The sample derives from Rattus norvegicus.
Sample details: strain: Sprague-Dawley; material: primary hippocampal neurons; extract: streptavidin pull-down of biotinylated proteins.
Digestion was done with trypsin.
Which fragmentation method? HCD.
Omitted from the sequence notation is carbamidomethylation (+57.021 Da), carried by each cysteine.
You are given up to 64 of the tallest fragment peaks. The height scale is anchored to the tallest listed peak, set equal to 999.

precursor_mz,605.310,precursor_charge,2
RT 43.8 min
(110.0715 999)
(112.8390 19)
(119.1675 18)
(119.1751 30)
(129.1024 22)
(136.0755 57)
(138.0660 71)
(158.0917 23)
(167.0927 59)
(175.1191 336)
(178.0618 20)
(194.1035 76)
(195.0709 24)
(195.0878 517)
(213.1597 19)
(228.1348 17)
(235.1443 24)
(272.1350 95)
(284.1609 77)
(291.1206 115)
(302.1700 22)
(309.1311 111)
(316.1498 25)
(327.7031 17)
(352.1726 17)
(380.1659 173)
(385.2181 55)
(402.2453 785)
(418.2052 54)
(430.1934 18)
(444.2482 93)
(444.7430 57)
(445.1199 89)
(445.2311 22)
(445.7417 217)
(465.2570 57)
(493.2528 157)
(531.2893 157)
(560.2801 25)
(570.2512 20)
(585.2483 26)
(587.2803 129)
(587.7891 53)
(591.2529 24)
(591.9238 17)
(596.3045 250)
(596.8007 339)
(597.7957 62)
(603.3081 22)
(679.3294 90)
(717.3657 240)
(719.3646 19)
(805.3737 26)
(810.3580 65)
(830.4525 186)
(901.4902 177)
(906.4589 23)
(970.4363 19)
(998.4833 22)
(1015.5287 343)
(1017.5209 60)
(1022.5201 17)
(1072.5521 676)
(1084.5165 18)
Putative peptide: HGNALWLNER
P(correct): 99%
Alternative assignments: -
PTMs: none; Formula: C53H80N18O15; Calculated mass: 1208.6051 Da; Source protein: Propionyl-CoA carboxylase alpha chain, mitochondrial (Pcca, P14882); Protein positions: 288-297; Order not fixed by the main ion series: none
Matched peaks: 110.0715 -> imm(H) | 1072.5521 -> y9 | 195.0878 -> b2 | 1015.5287 -> y8 | 596.8007 -> prec-NH3++ | 175.1191 -> y1 | 596.3045 -> prec-H2O++ | 717.3657 -> y5 | 830.4525 -> y6 | 901.4902 -> y7 | 380.1659 -> b4 | 493.2528 -> b5 | 531.2893 -> y4 | 291.1206 -> b3-H2O | 309.1311 -> b3 | 679.3294 -> b6 | 167.0927 -> a2 | 465.2570 -> a5 | 418.2052 -> y3 | 158.0917 -> y1-NH3 | 906.4589 -> b8 | 228.1348 -> int. LN | 352.1726 -> a4